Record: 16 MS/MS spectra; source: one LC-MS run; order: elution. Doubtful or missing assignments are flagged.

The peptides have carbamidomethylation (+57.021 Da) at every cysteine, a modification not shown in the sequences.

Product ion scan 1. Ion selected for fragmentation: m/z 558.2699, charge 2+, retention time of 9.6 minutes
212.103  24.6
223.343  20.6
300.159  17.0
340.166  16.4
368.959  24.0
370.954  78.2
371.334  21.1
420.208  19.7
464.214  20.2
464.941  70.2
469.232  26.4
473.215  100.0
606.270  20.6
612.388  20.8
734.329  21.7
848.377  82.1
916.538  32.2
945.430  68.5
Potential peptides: {"VAPNQADGSEK": "firm, 99%"}
Precursor error: -0.2 ppm; Explained intensity: 52%
Peak annotations: 420.208 = y4, 606.270 = y6, 734.329 = y7, 848.377 = y8, 945.430 = y9, 473.215 = y9²⁺, 464.214 = y9-H2O²⁺, 212.103 = int(PN)

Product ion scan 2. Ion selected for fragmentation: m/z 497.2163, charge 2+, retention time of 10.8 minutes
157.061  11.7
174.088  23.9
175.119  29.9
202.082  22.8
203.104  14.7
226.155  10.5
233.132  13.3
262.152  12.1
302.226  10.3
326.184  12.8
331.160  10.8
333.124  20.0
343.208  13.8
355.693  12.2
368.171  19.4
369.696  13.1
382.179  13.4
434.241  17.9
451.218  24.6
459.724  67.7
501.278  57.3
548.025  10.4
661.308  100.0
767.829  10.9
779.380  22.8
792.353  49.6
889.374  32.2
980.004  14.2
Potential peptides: {"NSMCGTPAR": "firm, 99%"}
Precursor error: +1.3 ppm; Explained intensity: 51%
Peak annotations: 175.119 = y1, 343.208 = y3, 501.278 = y5, 661.308 = y6, 331.160 = y6²⁺, 792.353 = y7, 202.082 = b2, 333.124 = b3, 326.184 = y3-NH3, 174.088 = a2

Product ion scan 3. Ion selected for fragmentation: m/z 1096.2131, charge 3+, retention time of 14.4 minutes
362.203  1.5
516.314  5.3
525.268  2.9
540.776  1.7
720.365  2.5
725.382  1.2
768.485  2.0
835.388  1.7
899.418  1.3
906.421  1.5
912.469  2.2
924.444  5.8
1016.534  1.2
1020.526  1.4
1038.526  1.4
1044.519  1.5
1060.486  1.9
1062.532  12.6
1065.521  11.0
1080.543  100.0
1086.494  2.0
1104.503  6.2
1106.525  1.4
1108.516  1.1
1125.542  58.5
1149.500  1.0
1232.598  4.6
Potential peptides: none found

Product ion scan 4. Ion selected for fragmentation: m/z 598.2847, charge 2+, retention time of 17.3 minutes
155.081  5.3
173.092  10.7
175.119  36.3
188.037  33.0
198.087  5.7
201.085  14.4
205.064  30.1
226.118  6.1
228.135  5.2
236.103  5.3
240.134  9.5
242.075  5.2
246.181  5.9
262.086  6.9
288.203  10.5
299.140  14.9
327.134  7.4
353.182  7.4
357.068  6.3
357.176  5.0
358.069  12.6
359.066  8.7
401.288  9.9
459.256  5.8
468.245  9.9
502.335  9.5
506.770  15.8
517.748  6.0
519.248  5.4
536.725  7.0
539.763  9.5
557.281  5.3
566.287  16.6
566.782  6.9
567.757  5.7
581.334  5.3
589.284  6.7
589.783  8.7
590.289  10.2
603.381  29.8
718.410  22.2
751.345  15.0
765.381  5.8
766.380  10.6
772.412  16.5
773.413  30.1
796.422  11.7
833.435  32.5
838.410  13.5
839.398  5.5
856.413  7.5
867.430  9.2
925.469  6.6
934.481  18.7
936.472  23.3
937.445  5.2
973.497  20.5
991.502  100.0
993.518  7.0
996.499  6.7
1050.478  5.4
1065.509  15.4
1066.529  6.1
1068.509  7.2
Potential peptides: {"GM(+15.99)GTDDTTLIR": "firm, 99%"}
Precursor error: -0.2 ppm; Explained intensity: 45%
Peak annotations: 175.119 = y1, 288.203 = y2, 401.288 = y3, 502.335 = y4, 603.381 = y5, 718.410 = y6, 833.435 = y7, 934.481 = y8, 991.502 = y9, 205.064 = b2, 262.086 = b3, 973.497 = y9-H2O, 198.087 = b3-CH4SO, 566.287 = prec-CH4SO²⁺, 589.284 = prec-H2O²⁺, 589.783 = prec-H2O²⁺ M+1, 590.289 = prec-H2O²⁺ M+2

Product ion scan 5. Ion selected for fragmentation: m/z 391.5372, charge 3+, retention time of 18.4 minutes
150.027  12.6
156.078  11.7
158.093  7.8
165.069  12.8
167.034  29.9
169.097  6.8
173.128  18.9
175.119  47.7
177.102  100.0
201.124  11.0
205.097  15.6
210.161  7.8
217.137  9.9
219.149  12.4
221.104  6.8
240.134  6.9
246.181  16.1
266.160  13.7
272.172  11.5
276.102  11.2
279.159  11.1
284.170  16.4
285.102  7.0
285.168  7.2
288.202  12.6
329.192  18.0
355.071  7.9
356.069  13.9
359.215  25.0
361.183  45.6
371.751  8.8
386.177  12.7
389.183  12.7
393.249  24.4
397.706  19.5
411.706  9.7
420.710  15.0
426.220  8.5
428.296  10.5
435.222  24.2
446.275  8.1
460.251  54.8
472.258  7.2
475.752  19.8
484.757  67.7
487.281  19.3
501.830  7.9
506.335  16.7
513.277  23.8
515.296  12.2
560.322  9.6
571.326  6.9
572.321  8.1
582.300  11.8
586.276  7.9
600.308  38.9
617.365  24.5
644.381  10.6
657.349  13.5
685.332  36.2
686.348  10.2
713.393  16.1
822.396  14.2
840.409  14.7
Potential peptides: unassigned

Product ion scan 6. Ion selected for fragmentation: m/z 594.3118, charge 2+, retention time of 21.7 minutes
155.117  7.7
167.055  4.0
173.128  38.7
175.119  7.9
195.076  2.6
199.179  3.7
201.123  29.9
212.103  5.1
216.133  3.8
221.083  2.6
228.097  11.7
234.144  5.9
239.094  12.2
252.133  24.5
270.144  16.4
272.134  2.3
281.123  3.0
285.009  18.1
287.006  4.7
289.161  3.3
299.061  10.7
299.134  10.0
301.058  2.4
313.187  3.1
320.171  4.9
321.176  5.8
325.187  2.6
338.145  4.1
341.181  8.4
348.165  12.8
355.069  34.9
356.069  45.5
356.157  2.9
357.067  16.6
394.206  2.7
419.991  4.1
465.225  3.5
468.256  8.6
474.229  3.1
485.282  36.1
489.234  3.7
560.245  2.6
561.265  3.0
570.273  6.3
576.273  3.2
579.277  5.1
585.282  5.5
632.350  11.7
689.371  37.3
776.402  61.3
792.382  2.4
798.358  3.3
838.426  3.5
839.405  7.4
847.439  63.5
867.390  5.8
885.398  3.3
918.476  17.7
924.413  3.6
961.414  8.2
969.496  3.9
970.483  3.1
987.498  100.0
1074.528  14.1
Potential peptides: none found

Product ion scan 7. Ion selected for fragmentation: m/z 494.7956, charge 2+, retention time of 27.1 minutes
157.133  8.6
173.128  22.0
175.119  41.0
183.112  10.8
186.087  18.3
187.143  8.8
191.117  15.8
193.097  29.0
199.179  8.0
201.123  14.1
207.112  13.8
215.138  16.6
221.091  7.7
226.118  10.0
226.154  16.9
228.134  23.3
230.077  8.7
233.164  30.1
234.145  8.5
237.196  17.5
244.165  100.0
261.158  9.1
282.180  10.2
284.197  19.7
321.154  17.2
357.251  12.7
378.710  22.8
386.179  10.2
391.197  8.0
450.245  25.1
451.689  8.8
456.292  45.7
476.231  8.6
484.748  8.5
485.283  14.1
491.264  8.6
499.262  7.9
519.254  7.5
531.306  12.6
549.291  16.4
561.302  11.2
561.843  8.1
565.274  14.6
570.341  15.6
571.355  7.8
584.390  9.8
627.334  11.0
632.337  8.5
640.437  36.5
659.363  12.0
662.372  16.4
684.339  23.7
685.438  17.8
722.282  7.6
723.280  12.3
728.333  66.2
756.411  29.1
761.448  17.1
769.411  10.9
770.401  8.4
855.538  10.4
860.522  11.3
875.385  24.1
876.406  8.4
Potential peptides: {"AGGYGLIIPK": "firm, 99%"}
Precursor error: +1.3 ppm; Explained intensity: 19%
Peak annotations: 244.165 = y2, 357.251 = y3, 640.437 = y6, 860.522 = y8, 186.087 = b3, 519.254 = b6, 632.337 = b7, 226.154 = y2-H2O

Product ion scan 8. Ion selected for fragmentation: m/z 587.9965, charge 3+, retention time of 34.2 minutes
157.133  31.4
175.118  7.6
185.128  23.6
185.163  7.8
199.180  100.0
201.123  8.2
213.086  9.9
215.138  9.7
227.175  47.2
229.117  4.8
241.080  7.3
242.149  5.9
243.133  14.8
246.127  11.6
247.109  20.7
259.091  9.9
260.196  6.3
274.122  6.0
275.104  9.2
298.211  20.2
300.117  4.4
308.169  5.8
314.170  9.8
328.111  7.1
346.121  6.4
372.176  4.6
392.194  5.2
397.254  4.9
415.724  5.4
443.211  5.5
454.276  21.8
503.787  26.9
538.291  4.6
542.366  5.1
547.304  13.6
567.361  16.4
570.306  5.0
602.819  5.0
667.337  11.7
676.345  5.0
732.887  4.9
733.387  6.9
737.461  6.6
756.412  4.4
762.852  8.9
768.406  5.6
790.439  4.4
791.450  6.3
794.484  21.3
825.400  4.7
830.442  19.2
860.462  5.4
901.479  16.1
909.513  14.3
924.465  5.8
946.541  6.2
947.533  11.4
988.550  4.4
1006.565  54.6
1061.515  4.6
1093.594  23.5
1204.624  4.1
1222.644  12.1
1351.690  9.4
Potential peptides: {"LIAIEESPDGGLIGHLK": "firm, 99%"}
Precursor error: +0.2 ppm; Explained intensity: 75%
Peak annotations: 260.196 = y2, 397.254 = y3, 454.276 = y4, 567.361 = y5, 737.461 = y7, 794.484 = y8, 909.513 = y9, 1006.565 = y10, 503.787 = y10²⁺, 1093.594 = y11, 547.304 = y11²⁺, 1222.644 = y12, 1351.690 = y13, 676.345 = y13²⁺, 732.887 = y14²⁺, 768.406 = y15²⁺, 227.175 = b2, 298.211 = b3, 756.412 = b7, 988.550 = y10-H2O, 1204.624 = y12-H2O, 602.819 = y12-H2O²⁺, 667.337 = y13-H2O²⁺, 199.180 = a2, 157.133 = int(IA-CO), 185.128 = int(IA), 213.086 = int(PD), 215.138 = int(IE-CO), 241.080 = int(EE-H2O), 243.133 = int(IE), 259.091 = int(EE), 300.117 = int(SPD), 308.169 = int(IGH), 314.170 = int(AIE), 328.111 = int(EES-H2O), 346.121 = int(EES), 372.176 = int(IEE), 443.211 = int(AIEE), 733.387 = y14²⁺ M+1

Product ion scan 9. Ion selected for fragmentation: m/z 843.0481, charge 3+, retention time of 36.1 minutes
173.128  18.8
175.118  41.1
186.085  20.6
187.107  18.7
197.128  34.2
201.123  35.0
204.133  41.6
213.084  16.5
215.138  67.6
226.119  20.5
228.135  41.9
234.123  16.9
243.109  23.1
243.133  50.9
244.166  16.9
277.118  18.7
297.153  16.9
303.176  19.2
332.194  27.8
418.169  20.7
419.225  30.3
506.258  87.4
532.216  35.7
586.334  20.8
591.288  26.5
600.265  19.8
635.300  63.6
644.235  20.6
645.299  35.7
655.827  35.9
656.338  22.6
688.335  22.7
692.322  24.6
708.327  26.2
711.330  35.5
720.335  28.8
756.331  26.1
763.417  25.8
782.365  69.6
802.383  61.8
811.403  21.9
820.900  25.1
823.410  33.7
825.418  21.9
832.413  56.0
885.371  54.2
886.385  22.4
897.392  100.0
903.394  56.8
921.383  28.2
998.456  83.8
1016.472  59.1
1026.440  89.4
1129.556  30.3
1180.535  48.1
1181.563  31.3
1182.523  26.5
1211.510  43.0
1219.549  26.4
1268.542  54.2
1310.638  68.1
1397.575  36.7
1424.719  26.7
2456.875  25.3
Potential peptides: unidentified

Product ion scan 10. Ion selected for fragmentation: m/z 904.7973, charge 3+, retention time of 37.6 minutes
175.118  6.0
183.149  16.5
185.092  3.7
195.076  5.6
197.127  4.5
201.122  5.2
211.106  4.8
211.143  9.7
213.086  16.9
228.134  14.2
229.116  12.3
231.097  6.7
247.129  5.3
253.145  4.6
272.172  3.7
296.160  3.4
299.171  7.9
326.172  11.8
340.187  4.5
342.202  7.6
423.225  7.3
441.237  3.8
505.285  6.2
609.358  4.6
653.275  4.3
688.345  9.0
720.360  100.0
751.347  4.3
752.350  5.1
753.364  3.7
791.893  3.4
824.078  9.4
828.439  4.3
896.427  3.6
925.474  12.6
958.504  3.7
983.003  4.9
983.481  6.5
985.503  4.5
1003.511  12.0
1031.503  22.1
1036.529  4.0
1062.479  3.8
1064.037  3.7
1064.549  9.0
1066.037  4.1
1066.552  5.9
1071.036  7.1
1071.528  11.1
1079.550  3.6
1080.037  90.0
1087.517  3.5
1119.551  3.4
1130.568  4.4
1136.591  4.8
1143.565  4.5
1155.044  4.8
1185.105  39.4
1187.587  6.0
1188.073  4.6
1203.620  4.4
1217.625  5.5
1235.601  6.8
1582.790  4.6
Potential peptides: {"ETLPLPPDASNTLYIEGLPADSSRR": "good, 90%"}
Precursor error: -2.4 ppm; Explained intensity: 46%
Peak annotations: 175.118 = y1, 505.285 = y4, 253.145 = y4²⁺, 958.504 = y9, 925.474 = y17²⁺, 1031.503 = y19²⁺, 1080.037 = y20²⁺, 1136.591 = y21²⁺, 1185.105 = y22²⁺, 231.097 = b2, 441.237 = b4, 1071.036 = y20-H2O²⁺, 1071.528 = y20-NH3²⁺, 213.086 = b2-H2O, 326.172 = b3-H2O, 423.225 = b4-H2O, 1003.511 = b10-H2O, 183.149 = int(LP-CO), 211.143 = int(LP)

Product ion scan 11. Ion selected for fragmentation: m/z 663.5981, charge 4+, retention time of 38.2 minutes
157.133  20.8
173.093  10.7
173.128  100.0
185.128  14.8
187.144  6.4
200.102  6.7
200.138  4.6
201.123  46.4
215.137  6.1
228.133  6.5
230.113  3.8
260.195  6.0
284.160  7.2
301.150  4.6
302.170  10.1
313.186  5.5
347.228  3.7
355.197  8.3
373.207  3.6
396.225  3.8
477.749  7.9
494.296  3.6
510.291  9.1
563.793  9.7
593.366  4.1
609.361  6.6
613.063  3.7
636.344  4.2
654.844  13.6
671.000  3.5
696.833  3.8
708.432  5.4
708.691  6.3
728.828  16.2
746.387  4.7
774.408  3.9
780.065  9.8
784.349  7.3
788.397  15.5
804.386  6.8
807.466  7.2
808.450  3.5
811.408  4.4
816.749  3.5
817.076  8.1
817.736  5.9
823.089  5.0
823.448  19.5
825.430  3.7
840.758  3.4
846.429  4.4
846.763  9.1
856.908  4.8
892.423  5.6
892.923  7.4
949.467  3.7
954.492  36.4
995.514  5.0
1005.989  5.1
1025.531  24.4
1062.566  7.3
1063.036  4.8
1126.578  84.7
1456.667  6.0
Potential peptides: unassigned

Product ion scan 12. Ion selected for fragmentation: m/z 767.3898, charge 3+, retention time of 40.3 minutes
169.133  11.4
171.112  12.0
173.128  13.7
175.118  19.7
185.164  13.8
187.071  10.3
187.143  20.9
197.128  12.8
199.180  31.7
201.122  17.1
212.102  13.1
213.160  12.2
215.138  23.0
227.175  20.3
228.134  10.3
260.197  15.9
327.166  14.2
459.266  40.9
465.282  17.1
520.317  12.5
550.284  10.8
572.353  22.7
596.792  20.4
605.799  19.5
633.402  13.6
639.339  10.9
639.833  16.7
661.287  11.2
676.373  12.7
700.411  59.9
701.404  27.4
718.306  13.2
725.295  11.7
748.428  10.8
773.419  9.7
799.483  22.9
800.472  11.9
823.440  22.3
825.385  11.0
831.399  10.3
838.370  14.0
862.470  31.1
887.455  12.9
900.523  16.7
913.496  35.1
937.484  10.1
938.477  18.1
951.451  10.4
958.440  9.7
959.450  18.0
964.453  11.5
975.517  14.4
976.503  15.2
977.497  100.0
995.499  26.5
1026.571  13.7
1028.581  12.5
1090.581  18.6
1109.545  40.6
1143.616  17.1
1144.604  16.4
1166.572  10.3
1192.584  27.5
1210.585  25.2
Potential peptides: unassigned

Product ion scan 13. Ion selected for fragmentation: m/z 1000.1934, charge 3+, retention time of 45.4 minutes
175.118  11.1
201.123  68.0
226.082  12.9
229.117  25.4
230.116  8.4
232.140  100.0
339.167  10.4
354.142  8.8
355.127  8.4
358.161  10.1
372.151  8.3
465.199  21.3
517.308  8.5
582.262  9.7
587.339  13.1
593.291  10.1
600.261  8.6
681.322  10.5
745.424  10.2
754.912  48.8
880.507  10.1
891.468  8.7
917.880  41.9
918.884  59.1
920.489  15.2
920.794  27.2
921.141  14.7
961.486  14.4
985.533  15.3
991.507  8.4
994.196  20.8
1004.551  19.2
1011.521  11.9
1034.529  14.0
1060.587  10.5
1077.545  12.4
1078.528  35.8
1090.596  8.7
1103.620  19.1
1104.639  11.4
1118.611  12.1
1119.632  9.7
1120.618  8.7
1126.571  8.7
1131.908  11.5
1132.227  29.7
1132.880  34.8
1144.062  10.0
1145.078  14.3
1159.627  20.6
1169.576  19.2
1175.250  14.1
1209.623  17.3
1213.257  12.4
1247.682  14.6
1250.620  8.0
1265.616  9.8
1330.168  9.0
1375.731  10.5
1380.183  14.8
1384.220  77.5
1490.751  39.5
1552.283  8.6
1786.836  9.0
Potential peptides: {"(-17.03)-QENARVPIIVTGNDFSTLYAPLIRDGR": "good, 90%"}
Precursor error: -2.9 ppm; Explained intensity: 46%
Peak annotations: 175.118 = y1, 232.140 = y2, 1060.587 = y9, 587.339 = y10²⁺, 754.912 = y13²⁺, 1159.627 = y21²⁺, 355.127 = b3, 582.262 = b5, 891.468 = b8, 1004.551 = b9, 1103.620 = b10, 1375.731 = b13, 1490.751 = b14, 1384.220 = b25²⁺, 880.507 = y8-NH3, 961.486 = b18-NH3²⁺, 1078.528 = b20-NH3²⁺, 1126.571 = b21-H2O²⁺, 994.196 = prec-H2O³⁺, 201.123 = int(VT)

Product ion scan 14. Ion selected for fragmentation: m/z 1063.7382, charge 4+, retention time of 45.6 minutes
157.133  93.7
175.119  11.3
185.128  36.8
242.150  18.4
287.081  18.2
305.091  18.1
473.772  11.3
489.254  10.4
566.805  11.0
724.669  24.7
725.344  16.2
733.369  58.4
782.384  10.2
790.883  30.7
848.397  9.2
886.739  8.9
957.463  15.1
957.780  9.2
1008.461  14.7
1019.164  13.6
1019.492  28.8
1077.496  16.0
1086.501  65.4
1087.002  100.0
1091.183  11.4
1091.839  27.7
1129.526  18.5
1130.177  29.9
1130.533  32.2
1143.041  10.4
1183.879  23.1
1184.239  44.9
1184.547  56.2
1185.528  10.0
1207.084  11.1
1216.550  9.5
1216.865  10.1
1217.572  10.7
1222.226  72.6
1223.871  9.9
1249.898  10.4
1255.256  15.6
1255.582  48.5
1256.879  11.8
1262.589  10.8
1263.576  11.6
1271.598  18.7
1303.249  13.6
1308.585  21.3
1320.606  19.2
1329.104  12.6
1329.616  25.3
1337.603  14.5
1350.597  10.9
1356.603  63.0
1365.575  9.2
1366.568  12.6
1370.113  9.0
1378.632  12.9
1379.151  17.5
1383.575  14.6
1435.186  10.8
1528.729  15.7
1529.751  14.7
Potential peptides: no peptide assigned

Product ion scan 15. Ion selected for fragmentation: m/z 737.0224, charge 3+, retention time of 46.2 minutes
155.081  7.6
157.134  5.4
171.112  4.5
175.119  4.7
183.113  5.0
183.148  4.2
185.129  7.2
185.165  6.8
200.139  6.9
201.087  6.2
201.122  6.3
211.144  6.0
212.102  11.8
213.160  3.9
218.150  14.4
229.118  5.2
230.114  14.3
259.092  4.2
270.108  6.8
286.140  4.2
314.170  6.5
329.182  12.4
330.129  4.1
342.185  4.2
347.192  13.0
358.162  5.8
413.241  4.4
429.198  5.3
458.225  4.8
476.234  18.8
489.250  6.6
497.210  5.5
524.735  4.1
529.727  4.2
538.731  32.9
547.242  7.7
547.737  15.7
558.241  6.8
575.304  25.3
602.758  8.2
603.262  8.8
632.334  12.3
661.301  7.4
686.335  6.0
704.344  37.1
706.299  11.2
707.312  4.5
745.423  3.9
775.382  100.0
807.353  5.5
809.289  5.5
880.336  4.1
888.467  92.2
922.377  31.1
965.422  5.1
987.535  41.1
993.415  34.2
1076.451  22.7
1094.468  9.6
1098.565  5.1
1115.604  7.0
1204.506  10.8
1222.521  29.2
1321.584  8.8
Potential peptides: {"LPMFGCTDATQVLAEVEEAK": "firm, 98%"}
Precursor error: +0.5 ppm; Explained intensity: 79%
Peak annotations: 218.150 = y2, 347.192 = y3, 476.234 = y4, 575.304 = y5, 704.344 = y6, 775.382 = y7, 888.467 = y8, 987.535 = y9, 211.144 = b2, 342.185 = b3, 489.250 = b4, 706.299 = b6, 807.353 = b7, 922.377 = b8, 993.415 = b9, 1094.468 = b10, 1222.521 = b11, 1321.584 = b12, 200.139 = y2-H2O, 201.122 = y2-NH3, 329.182 = y3-H2O, 458.225 = y4-H2O, 686.335 = y6-H2O, 1098.565 = y10-NH3, 1076.451 = b10-H2O, 1204.506 = b11-H2O, 183.148 = a2, 965.422 = a9, 157.134 = int(LA-CO), 185.129 = int(LA), 185.165 = int(VL-CO), 201.087 = int(AE), 212.102 = int(TQ-H2O), 213.160 = int(VL), 229.118 = int(EV), 230.114 = int(TQ), 259.092 = int(EE), 314.170 = int(LAE), 330.129 = int(EEA), 358.162 = int(EVE), 413.241 = int(VLAE), 429.198 = int(AEVE)

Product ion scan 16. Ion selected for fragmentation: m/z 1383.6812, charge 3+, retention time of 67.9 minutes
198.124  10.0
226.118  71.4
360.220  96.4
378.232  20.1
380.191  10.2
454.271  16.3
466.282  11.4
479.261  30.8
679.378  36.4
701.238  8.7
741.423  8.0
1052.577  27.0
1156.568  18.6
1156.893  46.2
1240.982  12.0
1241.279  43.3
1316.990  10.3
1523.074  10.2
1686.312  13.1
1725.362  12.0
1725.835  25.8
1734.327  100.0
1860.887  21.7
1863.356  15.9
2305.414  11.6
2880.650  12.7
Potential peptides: no reliable match

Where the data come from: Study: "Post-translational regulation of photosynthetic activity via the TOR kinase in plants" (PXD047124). Material from Nicotiana benthamiana was analysed. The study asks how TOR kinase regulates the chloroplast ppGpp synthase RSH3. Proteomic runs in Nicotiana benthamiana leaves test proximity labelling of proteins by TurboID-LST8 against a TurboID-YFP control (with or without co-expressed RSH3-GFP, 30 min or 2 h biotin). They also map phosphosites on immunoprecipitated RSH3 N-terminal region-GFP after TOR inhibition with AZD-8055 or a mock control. Recorded for this sample: material: leaf. enzyme=trypsin. MS2 spectra: HCD, acquired on Q Exactive.